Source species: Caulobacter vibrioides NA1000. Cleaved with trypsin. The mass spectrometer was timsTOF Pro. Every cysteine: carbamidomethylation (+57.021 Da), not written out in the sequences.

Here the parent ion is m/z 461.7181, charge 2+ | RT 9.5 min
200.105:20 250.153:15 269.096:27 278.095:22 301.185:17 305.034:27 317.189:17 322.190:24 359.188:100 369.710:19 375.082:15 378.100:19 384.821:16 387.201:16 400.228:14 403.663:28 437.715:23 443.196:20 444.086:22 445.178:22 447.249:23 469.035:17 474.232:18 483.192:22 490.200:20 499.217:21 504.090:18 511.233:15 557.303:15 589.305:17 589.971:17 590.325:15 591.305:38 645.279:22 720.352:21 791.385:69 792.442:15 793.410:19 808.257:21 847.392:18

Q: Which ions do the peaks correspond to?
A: 447.25 is y4, 591.31 is y6 +GS, 720.35 is y7 +E, 791.39 is y8 +A, 359.19 is y3-NH3, 387.20 is y8-H2O++

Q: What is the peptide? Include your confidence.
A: MAEGSAQTK (firm, 99%)

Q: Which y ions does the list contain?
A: y4, y6, y7 and y8.